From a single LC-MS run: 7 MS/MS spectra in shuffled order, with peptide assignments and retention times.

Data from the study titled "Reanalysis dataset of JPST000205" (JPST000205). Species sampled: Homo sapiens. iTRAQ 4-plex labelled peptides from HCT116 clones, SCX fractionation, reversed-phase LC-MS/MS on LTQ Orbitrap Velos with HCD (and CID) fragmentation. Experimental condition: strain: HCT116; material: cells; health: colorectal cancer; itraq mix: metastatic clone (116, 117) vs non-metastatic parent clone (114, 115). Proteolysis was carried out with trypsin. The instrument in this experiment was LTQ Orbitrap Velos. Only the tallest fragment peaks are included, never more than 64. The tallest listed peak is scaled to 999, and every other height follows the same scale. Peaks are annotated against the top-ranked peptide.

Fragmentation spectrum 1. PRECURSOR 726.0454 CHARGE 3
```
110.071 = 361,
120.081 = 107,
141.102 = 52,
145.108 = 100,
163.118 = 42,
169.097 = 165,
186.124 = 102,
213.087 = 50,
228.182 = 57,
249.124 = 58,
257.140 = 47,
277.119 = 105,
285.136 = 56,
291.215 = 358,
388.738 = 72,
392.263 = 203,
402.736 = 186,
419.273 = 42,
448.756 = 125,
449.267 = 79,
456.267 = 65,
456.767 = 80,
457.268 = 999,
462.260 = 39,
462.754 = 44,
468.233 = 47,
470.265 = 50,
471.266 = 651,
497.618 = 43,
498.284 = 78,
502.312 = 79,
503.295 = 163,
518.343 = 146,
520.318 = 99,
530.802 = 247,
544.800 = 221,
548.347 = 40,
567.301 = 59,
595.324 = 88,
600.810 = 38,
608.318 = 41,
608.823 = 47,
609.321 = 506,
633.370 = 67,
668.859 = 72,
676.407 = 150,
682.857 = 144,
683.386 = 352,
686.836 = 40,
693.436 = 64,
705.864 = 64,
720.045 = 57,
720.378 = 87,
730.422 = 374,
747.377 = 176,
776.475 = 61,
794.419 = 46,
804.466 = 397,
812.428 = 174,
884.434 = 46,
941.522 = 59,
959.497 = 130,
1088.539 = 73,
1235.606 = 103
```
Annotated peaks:
mz,ion
291.215,y1 +K(itraq4)
392.263,y2 +T
520.318,y3 +Q
683.386,y4 +Y
812.428,y5 +E
959.497,y6 +F
1088.539,y7 +E
1235.606,y8 +F
686.836,y9^2+ +H
548.347,b2 +(itraq4)-K(itraq4)M
676.407,b3 +Q
804.466,b4 +Q
402.736,b4^2+
941.522,b5 +H
471.266,b5^2+
544.800,b6^2+ +F
609.321,b7^2+ +E
682.857,b8^2+ +F
747.377,b9^2+ +E
502.312,y3-H2O
503.295,y3-NH3
794.419,y5-H2O
462.260,b5-H2O^2+
462.754,b5-NH3^2+
600.810,b7-NH3^2+
776.475,a4
720.045,precursor-H2O^3+
720.378,precursor-NH3^3+
249.124,int. FE-CO
257.140,int. HF-CO
277.119,int. FE
285.136,int. HF
110.071,Imm-H
120.081,Imm-F
Leading candidate: (itraq4)-K(itraq4)MQQHFEFEYQTK(itraq4)
Match probability: 0.99
Other candidates: none found
RT (min): 45.1

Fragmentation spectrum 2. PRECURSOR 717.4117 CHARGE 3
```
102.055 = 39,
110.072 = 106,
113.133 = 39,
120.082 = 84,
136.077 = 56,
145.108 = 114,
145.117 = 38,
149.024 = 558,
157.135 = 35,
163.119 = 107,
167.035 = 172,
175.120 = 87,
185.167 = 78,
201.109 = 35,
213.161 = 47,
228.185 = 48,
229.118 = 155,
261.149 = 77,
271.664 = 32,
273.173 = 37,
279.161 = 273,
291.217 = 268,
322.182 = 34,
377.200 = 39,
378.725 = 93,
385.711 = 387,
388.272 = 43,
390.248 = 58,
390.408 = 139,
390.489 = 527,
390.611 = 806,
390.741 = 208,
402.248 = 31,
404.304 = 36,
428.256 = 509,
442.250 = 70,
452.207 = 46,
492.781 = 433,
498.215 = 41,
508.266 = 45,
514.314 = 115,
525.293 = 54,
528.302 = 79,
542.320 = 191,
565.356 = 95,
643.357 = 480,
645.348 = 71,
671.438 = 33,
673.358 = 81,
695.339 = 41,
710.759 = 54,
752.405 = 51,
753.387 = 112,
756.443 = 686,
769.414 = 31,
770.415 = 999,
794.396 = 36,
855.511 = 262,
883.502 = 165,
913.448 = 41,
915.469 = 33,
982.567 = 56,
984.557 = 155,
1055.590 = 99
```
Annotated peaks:
mz,ion
291.217,y1 +K(itraq4)
542.320,y3 +NH
271.664,y3^2+
673.358,y4 +M
770.415,y5 +P
385.711,y5^2+
883.502,y6 +L
442.250,y6^2+
982.567,y7 +V
273.173,b1 +(itraq4)-Q
514.314,b3 +IQ
643.357,b4 +E
756.443,b5 +L
855.511,b6 +V
984.557,b7 +E
1055.590,b8 +A
525.293,y3-NH3
753.387,y5-NH3
377.200,y5-NH3^2+
185.167,int. LV-CO
213.161,int. LV
229.118,int. VE
102.055,Imm-E
110.072,Imm-H
Leading candidate: (itraq4)-QIQELVEAIVLPMNHK(itraq4)
Match probability: 0.99
Other candidates: none found
RT (min): 122.0

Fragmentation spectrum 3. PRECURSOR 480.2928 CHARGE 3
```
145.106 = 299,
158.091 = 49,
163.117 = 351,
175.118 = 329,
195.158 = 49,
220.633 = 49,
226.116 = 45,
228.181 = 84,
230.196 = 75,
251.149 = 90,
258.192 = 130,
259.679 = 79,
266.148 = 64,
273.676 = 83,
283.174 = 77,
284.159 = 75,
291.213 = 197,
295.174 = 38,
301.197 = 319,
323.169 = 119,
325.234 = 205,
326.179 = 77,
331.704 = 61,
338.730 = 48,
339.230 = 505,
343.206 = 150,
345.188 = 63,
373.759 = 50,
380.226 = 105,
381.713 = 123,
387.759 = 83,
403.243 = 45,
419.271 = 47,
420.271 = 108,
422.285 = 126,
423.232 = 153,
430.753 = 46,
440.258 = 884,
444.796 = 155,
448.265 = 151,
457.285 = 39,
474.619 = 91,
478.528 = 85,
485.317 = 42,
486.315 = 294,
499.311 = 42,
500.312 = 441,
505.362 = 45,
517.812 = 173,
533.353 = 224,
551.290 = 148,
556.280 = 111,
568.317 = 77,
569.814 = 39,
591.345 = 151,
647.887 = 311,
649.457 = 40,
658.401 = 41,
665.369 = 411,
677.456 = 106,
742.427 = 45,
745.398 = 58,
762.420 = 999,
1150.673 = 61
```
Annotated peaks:
mz,ion
175.118,y1 +R
343.206,y3 +PA
440.258,y4 +P
220.633,y4^2+
568.317,y5 +Q
665.369,y6 +P
762.420,y7 +P
381.713,y7^2+
517.812,y8^2+ +K(itraq4)
591.345,y9^2+ +F
258.192,b1 +(itraq4)-L
677.456,b3 +FK(itraq4)
339.230,b3^2+
387.759,b4^2+ +P
500.312,b6^2+ +PQ
158.091,y1-NH3
326.179,y3-NH3
423.232,y4-NH3
551.290,y5-NH3
745.398,y7-NH3
230.196,a1
649.457,a3
474.619,precursor-NH3^3+
226.116,int. PQ
266.148,int. PPA
323.169,int. PPQ
420.271,int. FK(itraq4)
Leading candidate: (itraq4)-LFK(itraq4)PPQPPAR
Match probability: 0.90
Other candidates: none found
RT (min): 43.3

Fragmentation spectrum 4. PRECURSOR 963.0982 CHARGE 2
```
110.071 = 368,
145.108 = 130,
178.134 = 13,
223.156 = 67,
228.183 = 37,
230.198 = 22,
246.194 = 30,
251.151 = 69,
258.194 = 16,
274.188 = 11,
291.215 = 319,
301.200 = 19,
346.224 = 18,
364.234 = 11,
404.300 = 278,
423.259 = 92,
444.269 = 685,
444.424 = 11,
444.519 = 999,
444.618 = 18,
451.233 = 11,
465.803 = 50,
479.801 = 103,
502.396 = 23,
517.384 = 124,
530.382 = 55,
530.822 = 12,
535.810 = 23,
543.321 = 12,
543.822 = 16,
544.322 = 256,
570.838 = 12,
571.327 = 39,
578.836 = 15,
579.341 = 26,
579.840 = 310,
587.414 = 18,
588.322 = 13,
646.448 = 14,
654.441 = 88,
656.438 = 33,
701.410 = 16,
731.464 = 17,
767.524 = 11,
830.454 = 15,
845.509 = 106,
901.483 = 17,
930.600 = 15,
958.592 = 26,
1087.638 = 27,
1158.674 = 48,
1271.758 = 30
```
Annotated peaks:
mz,ion
291.215,y1 +K(itraq4)
404.300,y2 +I
517.384,y3 +I
654.441,y4 +H
767.524,y5 +I
258.194,b1 +(itraq4)-L
587.414,b3 +K(itraq4)G
731.464,b5 +SG
845.509,b6 +N
958.592,b7 +L
479.801,b7^2+
1087.638,b8 +E
544.322,b8^2+
1158.674,b9 +A
579.840,b9^2+
1271.758,b10 +I
274.188,y1-NH3
656.438,b4-H2O
535.810,b8-NH3^2+
570.838,b9-H2O^2+
571.327,b9-NH3^2+
230.198,a1
502.396,a2
930.600,a7
223.156,int. IH-CO
251.151,int. IH
364.234,int. IHI
451.233,int. EAIH
110.071,Imm-H
145.108,tag ion
Leading candidate: (itraq4)-LK(itraq4)GSGNLEAIHIIK(itraq4)
Match probability: 0.99
Other candidates: none found
RT (min): 58.6

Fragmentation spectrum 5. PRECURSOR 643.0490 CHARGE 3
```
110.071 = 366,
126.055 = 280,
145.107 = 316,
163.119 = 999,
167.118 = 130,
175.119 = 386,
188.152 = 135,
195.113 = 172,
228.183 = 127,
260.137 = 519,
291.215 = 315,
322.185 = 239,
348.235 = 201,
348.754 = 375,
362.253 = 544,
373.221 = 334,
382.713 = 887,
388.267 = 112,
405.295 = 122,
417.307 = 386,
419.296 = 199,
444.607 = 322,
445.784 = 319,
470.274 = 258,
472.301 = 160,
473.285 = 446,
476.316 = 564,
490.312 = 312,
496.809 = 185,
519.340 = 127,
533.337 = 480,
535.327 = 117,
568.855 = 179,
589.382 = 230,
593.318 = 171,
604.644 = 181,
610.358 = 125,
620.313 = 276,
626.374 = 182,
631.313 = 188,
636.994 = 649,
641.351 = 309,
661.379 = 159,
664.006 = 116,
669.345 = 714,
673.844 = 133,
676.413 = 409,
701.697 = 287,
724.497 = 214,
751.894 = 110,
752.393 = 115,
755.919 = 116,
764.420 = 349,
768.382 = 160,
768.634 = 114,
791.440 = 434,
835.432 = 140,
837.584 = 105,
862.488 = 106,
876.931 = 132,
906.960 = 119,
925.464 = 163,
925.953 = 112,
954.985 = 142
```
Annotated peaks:
mz,ion
291.215,y1 +K(itraq4)
362.253,y2 +A
490.312,y3 +Q
589.382,y4 +V
676.413,y5 +S
791.440,y6 +D
755.919,y13^2+
417.307,b1 +(itraq4)-K(itraq4)
724.497,b4 +PPL
837.584,b5 +L
419.296,b5^2+
476.316,b6^2+ +N
533.337,b7^2+ +N
568.855,b8^2+ +A
626.374,b9^2+ +D
472.301,y3-H2O
473.285,y3-NH3
593.318,y10-H2O^2+
661.379,b10-NH3^2+
535.327,int. PPLLN
Leading candidate: (itraq4)-K(itraq4)PPLLNNADSVQAK(itraq4)
Match probability: 0.99
Other candidates: none found
RT (min): 41.9

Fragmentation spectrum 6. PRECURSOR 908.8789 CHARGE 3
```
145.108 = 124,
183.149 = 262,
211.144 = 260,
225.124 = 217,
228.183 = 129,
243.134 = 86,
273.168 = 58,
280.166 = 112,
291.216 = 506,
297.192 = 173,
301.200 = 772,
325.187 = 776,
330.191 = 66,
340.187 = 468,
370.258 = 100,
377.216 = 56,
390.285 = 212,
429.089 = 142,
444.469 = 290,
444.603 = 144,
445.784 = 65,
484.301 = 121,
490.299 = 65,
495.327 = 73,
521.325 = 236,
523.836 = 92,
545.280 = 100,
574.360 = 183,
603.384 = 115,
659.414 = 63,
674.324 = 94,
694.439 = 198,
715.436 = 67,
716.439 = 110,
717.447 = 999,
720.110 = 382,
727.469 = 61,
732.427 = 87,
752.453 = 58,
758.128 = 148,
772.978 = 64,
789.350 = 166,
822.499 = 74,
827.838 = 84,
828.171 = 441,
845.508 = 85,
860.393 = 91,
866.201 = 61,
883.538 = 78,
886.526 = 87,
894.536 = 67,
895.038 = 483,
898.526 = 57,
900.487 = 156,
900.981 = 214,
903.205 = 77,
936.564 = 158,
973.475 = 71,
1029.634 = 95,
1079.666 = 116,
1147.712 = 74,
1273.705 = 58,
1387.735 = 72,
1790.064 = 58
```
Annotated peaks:
mz,ion
291.216,y1 +K(itraq4)
390.285,y2 +V
521.325,y3 +M
717.447,y5 +PV
495.327,y6^2+ +K(itraq4)
523.836,y7^2+ +G
1147.712,y8 +T
574.360,y8^2+
659.414,y10^2+ +GL
716.439,y11^2+ +N
772.978,y12^2+ +L
895.038,y14^2+ +PF
1079.666,y16^2+ +PK(itraq4)
828.171,y19^3+ +PLN
243.134,b2 +(ac)-SL
340.187,b3 +P
936.564,b7
1029.634,y7-NH3
886.526,y14-NH3^2+
225.124,b2-H2O
903.205,precursor-NH3^3+
325.187,int. PLN
484.301,int. NPK(itraq4)
694.439,int. PLNPK(itraq4)
727.469,int. PK(itraq4)PFL
Leading candidate: (ac)-SLPLNPK(itraq4)PFLNGLTGK(itraq4)PVMVK(itraq4)
Match probability: 0.99
Other candidates: none found
RT (min): 109.2

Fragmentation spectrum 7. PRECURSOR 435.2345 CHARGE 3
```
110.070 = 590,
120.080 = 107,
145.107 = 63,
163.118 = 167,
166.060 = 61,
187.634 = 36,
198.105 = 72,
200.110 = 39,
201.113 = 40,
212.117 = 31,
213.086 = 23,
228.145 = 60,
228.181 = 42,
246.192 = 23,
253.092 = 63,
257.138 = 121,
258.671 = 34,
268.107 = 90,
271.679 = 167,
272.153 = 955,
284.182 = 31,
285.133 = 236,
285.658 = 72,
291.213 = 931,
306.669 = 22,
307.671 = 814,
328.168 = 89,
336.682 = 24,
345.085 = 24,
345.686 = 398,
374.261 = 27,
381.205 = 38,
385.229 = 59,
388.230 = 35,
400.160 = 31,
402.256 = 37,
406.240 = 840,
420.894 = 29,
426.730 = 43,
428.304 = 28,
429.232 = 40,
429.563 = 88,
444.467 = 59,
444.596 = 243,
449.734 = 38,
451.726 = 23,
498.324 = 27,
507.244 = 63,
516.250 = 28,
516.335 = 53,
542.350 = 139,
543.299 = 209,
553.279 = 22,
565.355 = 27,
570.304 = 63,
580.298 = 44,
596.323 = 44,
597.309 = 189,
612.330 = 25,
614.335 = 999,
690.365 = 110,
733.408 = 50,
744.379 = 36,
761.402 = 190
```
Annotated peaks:
mz,ion
291.213,y1 +K(itraq4)
406.240,y2 +D
543.299,y3 +H
272.153,y3^2+
690.365,y4 +F
345.686,y4^2+
451.726,y6^2+ +PD
402.256,b2 +(itraq4)-RT
614.335,b4 +PD
307.671,b4^2+
761.402,b5 +F
381.205,b5^2+
449.734,b6^2+ +H
507.244,b7^2+ +D
388.230,y2-H2O
336.682,y4-H2O^2+
385.229,b2-NH3
596.323,b4-H2O
597.309,b4-NH3
744.379,b5-NH3
374.261,a2
733.408,a5
429.232,precursor-H2O^3+
429.563,precursor-NH3^3+
213.086,int. PD
253.092,int. HD
257.138,int. FH-CO
285.133,int. FH
400.160,int. DFH
110.070,Imm-H
120.080,Imm-F
Leading candidate: (itraq4)-RTPDFHDK(itraq4)
Match probability: 0.98
Other candidates: none found
RT (min): 11.6